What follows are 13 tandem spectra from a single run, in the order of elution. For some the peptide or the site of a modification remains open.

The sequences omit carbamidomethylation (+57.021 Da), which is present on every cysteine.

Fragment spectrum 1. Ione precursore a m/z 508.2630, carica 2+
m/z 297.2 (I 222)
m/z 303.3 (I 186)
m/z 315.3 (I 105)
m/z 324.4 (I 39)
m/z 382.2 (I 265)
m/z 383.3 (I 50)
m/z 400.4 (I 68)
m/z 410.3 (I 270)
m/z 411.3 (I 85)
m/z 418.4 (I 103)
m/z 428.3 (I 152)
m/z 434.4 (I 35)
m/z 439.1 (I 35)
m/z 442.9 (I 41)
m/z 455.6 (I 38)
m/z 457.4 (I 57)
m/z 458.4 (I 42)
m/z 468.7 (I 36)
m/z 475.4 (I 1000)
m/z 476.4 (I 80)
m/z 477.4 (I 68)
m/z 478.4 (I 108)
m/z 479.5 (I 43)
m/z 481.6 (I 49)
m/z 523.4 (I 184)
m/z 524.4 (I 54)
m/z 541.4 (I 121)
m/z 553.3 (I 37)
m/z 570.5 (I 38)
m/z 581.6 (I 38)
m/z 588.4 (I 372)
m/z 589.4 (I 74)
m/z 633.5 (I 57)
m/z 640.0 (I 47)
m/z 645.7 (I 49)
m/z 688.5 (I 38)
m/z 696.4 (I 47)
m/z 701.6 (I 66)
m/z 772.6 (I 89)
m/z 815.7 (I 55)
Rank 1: EANLLGN(deam)QR (0.90); alternatively EANLLGNQ(deam)R (0.10)
Localization is not certain.
Peak labels (best match):
- b3-18, 297.2
- y2, 303.3
- b3, 315.3
- b4-18, 410.3
- y3, 418.4
- b4, 428.3
- y4, 475.4
- y4 13C, 476.4
- b5-18, 523.4
- b5, 541.4
- y5, 588.4
- y5 13C, 589.4
- b7-17, 696.4
- y6, 701.6
- y7, 815.7

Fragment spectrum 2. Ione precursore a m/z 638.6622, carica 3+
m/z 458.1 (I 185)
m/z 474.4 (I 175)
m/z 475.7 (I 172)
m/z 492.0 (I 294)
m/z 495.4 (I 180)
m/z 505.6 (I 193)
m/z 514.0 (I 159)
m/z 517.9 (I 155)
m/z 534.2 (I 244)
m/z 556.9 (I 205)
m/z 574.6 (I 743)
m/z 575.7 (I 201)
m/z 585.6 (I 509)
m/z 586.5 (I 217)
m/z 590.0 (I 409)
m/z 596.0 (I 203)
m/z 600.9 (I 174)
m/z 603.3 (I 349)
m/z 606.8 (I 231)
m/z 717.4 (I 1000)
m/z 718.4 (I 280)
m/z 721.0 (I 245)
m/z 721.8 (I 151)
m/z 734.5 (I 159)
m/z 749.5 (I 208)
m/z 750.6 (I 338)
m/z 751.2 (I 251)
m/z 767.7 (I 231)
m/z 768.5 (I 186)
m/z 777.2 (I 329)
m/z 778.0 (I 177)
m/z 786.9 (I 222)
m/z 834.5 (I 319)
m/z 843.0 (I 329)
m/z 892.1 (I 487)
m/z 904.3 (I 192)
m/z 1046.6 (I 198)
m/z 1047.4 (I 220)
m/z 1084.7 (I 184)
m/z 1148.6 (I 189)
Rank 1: AGTITSHVPYGINQ(deam)KVNN (0.70); alternatively AGTITSHVPYGIN(deam)QKVNN (0.15); alternatively AGTITSHVPYGINQKVN(deam)N (0.10)
Localization is not certain.
Peak labels (best match):
- y4, 474.4
- b10-18^2, 505.6
- y10^2, 574.6
- y5, 603.3
- y6, 717.4
- y6 13C, 718.4
- b14^2, 721.0
- b8-18, 749.5
- y14^2, 786.9
- b16^2, 834.5
- y15^2, 843.0
- b11, 1084.7

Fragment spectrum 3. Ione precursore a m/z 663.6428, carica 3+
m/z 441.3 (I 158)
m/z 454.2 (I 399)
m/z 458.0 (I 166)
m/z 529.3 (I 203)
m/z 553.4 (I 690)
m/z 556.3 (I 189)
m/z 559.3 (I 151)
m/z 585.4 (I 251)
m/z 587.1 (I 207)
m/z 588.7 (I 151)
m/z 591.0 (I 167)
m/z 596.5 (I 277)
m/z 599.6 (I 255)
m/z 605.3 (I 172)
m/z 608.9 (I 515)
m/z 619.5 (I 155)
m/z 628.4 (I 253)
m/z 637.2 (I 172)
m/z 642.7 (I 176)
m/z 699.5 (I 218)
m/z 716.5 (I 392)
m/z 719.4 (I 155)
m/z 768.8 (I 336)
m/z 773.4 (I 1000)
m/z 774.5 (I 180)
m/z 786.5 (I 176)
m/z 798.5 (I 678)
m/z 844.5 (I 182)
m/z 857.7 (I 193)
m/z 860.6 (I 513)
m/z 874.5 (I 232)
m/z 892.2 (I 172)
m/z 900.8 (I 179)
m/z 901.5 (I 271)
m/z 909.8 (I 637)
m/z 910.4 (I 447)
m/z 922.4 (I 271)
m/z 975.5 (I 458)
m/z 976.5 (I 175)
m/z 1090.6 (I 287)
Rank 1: GIAGREDVTDN(deam)SGYVSGYK (0.98)
Peak labels:
- b9-18^2, 441.3
- y4, 454.2
- y5, 553.4
- y11^2, 596.5
- b12^2, 608.9
- b13-18^2, 628.4
- y6, 716.5
- b15^2, 768.8
- y7, 773.4
- y7 13C, 774.5
- b8, 798.5
- y8, 860.6
- y16^2, 874.5
- y17^2, 909.8
- y9, 975.5
- y9 13C, 976.5
- y10, 1090.6

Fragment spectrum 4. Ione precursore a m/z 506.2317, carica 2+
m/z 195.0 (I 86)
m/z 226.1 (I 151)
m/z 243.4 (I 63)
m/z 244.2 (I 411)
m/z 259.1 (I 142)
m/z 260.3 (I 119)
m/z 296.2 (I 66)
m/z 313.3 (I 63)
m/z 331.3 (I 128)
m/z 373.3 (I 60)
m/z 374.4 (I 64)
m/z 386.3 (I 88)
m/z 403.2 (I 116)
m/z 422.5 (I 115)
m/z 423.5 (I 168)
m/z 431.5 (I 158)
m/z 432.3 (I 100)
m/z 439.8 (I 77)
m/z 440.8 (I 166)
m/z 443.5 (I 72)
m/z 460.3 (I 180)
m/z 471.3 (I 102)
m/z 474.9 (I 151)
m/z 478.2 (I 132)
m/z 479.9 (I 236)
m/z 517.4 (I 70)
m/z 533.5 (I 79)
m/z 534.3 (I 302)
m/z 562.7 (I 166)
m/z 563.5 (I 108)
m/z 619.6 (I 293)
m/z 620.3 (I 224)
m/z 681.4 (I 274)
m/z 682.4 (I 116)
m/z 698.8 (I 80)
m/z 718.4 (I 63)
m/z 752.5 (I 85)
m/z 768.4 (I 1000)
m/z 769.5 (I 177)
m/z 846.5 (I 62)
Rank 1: N(deam)QSFCNKI (0.85); alternatively NQ(deam)SFCNKI (0.15)
Localization is not certain.
Peak labels (best match):
- b2-18, 226.1
- b2, 244.2
- y2, 260.3
- b3-18, 313.3
- b3, 331.3
- y3, 374.4
- y7-18^2, 439.8
- b4-18, 460.3
- b4, 478.2
- y4-17, 517.4
- y4, 534.3
- b5-18, 620.3
- y5, 681.4
- y5 13C, 682.4
- b6, 752.5
- y6, 768.4
- y6 13C, 769.5

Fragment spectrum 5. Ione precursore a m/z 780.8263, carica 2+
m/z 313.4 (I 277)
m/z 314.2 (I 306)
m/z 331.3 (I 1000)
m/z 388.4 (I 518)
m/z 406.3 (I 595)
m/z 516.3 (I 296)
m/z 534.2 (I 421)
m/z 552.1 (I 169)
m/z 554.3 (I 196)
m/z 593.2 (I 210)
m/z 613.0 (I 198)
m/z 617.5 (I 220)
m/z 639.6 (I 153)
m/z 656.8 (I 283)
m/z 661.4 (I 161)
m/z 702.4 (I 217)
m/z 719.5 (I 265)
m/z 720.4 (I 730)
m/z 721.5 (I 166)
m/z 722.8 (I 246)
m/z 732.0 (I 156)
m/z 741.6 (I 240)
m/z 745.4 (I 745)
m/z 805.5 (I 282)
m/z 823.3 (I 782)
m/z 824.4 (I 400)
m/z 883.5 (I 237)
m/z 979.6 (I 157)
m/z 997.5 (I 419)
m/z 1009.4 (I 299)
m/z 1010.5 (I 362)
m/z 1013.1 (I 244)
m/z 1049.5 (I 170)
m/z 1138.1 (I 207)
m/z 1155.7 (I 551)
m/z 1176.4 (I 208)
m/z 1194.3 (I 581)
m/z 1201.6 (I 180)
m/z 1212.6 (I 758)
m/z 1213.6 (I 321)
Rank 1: ETEGM(ox)NYWQGW(ox)K (0.65)
Peak labels:
- y2-18, 331.3
- y3, 406.3
- y4-18, 516.3
- y4, 534.2
- b6-17, 661.4
- y5-18, 702.4
- y5, 720.4
- y5 13C, 721.5
- b7-18, 823.3
- b7-18 13C, 824.4
- y6, 883.5
- y7, 997.5
- b8-18, 1009.4
- b8-17, 1010.5
- b9, 1155.7
- y9, 1201.6
- b10, 1212.6
- b10 13C, 1213.6

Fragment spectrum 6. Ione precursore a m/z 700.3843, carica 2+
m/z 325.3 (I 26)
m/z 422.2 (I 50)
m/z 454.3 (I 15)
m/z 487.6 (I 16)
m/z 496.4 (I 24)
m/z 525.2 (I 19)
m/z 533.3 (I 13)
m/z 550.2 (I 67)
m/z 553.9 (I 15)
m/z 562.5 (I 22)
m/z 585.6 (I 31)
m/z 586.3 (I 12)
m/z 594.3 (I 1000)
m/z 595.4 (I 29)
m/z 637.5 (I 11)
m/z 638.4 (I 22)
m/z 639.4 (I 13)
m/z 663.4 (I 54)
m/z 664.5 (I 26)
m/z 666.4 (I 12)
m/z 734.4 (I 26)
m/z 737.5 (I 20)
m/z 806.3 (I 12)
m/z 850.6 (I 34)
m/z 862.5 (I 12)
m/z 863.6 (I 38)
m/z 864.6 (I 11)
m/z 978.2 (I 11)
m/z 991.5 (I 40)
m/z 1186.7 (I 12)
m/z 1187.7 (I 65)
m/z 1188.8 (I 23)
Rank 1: VIPVQ(deam)QAIQM(ox)QK (0.50); alternatively VIPVQQ(deam)AIQM(ox)QK (0.45)
Localization is not certain.
Peak labels (best match):
- y3, 422.2
- y8^2, 496.4
- y4, 550.2
- y10^2, 594.3
- a6, 638.4
- y5, 663.4
- y5 13C, 664.5
- b6, 666.4
- y6, 734.4
- b8, 850.6
- y8, 991.5
- y10, 1187.7
- y10 13C, 1188.8

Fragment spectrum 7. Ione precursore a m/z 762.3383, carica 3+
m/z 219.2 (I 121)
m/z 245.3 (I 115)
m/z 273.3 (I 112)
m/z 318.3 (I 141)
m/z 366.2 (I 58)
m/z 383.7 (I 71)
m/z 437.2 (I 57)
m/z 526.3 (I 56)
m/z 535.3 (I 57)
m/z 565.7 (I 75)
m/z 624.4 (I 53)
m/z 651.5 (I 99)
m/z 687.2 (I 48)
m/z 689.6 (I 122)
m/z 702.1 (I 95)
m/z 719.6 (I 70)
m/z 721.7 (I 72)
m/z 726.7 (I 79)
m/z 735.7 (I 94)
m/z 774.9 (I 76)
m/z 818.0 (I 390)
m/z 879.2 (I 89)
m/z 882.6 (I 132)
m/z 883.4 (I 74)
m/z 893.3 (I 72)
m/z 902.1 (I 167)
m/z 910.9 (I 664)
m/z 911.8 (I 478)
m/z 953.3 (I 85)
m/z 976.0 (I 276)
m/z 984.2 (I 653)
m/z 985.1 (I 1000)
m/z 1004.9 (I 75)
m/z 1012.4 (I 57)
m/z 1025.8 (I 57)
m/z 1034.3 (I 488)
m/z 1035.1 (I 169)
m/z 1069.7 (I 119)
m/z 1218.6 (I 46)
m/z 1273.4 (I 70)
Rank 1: FAVFGESSSSGTEM(ox)NNKN(deam)FSK (0.45); alternatively FAVFGESSSSGTEM(ox)N(deam)NKNFSK (0.25); alternatively FAVFGESSSSGTEM(ox)NN(deam)KNFSK (0.15)
Localization is not certain.
Peak labels (best match):
- b2, 219.2
- b3, 318.3
- y5, 624.4
- b6, 651.5
- y12^2, 687.2
- y15^2, 818.0
- y16^2, 882.6
- y17-18^2, 902.1
- y17^2, 910.9
- b18^2, 953.3
- y18^2, 984.2
- y19^2, 1034.3
- y20^2, 1069.7

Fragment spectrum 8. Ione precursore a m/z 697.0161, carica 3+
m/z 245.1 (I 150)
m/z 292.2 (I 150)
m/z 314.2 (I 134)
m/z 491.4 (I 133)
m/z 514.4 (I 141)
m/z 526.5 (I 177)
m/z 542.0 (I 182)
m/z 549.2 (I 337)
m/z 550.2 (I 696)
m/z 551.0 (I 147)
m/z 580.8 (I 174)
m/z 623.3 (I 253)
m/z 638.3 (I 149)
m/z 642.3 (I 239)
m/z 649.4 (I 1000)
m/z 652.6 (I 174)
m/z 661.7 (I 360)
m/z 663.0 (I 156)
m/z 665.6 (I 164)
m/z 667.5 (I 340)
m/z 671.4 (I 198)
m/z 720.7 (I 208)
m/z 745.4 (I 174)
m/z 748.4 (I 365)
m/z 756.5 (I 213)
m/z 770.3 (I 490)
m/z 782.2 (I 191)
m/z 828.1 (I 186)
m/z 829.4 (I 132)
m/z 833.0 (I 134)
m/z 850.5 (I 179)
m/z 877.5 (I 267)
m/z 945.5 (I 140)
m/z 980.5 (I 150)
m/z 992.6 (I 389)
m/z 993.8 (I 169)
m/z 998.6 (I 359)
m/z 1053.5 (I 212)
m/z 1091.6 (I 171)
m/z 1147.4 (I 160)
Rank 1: RLQQTQ(deam)NQVDEVVDIM(ox)R (0.45); alternatively RLQQTQN(deam)QVDEVVDIM(ox)R (0.15); alternatively RLQ(deam)QTQNQVDEVVDIM(ox)R (0.15); alternatively RLQQ(deam)TQNQVDEVVDIM(ox)R (0.10)
Localization is not certain.
Peak labels (best match):
- b5^2, 314.2
- b4, 526.5
- b9^2, 549.2
- y4, 550.2
- y4 13C, 551.0
- y5, 649.4
- y11^2, 667.5
- b11^2, 671.4
- y6, 748.4
- b6, 756.5
- b13^2, 770.3
- b14^2, 828.1
- y7, 877.5
- y8, 992.6
- b8, 998.6
- y9, 1091.6

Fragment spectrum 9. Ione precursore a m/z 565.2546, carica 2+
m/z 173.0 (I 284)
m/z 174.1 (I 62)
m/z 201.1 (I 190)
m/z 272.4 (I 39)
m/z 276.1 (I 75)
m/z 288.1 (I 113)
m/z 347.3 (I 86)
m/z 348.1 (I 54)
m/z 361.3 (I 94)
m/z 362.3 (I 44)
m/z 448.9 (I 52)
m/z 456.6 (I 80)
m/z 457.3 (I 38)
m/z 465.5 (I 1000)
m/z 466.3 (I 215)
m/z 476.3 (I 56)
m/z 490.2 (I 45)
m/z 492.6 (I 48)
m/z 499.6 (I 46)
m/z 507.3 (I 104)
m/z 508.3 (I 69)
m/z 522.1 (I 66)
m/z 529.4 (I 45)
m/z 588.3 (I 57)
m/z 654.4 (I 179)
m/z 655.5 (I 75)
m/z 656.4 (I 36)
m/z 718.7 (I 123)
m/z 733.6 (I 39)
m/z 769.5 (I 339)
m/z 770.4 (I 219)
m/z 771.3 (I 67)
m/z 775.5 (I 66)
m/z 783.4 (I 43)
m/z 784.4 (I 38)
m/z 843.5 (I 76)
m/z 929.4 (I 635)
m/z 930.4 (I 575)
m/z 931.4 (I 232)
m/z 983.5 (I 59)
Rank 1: SLCDFCSLK (0.99)
Peak labels:
- b2, 201.1
- y3, 347.3
- b3, 361.3
- y7^2, 465.5
- b4, 476.3
- y4, 507.3
- y5, 654.4
- y5 13C, 655.5
- y6, 769.5
- y6 13C, 770.4
- b6, 783.4
- y7, 929.4
- b8, 983.5

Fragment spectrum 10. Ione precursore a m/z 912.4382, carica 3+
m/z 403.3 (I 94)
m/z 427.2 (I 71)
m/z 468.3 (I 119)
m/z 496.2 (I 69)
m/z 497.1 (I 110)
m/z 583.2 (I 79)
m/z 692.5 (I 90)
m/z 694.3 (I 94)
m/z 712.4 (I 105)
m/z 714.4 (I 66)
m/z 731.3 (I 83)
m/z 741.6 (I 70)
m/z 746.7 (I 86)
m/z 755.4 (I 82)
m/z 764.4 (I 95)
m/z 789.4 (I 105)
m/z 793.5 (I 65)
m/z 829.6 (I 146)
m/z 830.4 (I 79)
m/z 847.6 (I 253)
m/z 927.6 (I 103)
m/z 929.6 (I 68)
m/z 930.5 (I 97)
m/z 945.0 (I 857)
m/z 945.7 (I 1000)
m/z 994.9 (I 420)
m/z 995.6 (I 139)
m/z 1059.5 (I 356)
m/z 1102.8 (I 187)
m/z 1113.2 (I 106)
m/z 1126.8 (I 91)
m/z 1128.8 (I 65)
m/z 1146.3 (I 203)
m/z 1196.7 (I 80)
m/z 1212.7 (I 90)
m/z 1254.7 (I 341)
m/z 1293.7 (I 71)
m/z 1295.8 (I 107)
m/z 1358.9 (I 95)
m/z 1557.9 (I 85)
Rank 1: EVDTSSEVPITTM(ox)TSP(ox)VSSHITATGR (0.20); alternatively EVDTSSEVPITTM(ox)TSPVSSH(ox)ITATGR (0.05); alternatively EVDTSSEVP(ox)ITTM(ox)TSPVSSHITATGR (0.05)
Localization is not certain.
Peak labels (best match):
- b4-18, 427.2
- y7, 755.4
- y22^3, 764.4
- y15^2, 789.4
- b8, 847.6
- y9, 929.6
- y18^2, 945.0
- y19^2, 994.9
- y21^2, 1102.8
- y22^2, 1146.3
- y23^2, 1196.7

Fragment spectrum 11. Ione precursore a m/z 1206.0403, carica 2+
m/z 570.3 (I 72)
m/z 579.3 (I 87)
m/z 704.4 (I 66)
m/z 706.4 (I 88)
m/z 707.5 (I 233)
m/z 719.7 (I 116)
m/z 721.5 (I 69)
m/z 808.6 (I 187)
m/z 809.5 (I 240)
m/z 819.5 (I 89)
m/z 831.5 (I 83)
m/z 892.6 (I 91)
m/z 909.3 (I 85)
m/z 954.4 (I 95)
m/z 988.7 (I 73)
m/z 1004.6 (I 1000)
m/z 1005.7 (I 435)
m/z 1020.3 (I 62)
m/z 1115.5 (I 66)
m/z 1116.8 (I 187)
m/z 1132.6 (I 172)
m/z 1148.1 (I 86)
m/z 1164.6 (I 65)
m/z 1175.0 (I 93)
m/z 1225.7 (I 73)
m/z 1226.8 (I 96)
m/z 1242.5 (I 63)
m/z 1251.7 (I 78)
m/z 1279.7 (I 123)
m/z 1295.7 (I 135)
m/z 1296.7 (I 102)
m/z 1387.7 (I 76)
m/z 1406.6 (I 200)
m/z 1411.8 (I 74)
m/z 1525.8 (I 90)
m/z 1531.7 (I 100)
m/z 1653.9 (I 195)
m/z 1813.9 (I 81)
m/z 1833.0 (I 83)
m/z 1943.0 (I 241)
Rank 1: YYSTEIQDDYQPVTQQEFR via the M+1 peak (0.80)
Peak labels:
- y4, 579.3
- y5, 707.5
- y6, 808.6
- y8, 1004.6
- y8 13C, 1005.7
- b9, 1115.5
- y9, 1132.6
- y10, 1295.7
- y10 13C, 1296.7
- b11, 1406.6
- y12, 1525.8
- y13, 1653.9
- b15-18, 1813.9
- b16-17, 1943.0

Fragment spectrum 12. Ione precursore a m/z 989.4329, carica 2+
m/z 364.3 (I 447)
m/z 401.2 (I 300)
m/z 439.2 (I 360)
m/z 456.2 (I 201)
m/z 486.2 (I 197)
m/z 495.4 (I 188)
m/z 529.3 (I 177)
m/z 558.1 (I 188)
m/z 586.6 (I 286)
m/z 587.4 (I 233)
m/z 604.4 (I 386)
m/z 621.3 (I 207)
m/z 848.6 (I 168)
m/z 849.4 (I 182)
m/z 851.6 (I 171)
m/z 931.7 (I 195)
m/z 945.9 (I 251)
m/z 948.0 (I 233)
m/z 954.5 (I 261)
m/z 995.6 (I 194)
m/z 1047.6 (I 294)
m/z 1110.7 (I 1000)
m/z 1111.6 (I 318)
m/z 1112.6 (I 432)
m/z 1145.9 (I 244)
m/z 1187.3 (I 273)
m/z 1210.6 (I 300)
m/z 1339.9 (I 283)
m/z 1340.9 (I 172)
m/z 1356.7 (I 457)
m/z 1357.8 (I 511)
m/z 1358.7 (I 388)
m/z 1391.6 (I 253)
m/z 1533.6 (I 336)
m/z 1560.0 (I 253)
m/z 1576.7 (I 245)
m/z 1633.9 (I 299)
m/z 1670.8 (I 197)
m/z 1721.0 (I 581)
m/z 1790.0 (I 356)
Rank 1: QESEFFVDM(ox)VYGQPER via the M+1 peak (0.90)
Peak labels:
- y3, 401.2
- b4-18, 456.2
- y4, 529.3
- y5, 586.6
- b5-17, 604.4
- b5, 621.3
- y7, 848.6
- b7-18, 849.4
- y14-18^2, 851.6
- a8, 954.5
- y8, 995.6
- y9, 1110.7
- y9 13C, 1111.6
- b10-18, 1210.6
- y11, 1356.7
- b11, 1391.6
- b13, 1576.7

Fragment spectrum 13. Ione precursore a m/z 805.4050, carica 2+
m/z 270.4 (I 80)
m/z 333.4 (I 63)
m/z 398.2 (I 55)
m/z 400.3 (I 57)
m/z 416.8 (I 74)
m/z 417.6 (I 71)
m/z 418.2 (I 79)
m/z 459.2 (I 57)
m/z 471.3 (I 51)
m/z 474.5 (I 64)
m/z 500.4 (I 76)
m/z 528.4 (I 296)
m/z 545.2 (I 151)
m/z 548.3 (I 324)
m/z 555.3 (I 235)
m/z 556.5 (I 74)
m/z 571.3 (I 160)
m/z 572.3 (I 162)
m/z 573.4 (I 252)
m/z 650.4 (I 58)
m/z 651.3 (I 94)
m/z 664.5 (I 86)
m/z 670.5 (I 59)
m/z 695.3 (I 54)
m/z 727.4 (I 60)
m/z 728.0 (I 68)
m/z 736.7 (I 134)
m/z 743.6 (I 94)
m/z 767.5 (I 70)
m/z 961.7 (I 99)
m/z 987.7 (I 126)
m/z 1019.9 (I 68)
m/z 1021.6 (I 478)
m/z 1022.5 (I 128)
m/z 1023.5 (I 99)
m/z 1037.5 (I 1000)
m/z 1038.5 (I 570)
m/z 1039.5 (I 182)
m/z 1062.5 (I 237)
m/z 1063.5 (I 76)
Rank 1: GVLFGVP(ox)GAFTPGCSK (0.75)
Peak labels:
- b3, 270.4
- b5, 474.5
- a6, 545.2
- y5, 548.3
- b6-18, 555.3
- b6-18 13C, 556.5
- b6, 573.4
- y14^2, 727.4
- b8, 743.6
- b10, 961.7
- y10, 1037.5
- y10 13C, 1038.5
- b11, 1062.5
- b11 13C, 1063.5

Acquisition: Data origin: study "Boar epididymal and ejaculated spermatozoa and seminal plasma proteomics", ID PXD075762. The sample material stems from Sus scrofa domesticus. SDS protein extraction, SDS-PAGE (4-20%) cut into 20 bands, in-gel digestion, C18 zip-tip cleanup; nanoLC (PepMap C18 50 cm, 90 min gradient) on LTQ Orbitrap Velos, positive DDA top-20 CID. Experimental condition: strain: Pietrain; material: epididymal spermatozoa; health: mature fertile; fraction: gel band 17; extract: SDS extraction, SDS-PAGE in-gel tryptic digest. enzyme=trypsin. Fragmentation: CID; instrument: LTQ Orbitrap Velos. MS2 resolution: low (0.5 m/z tolerance).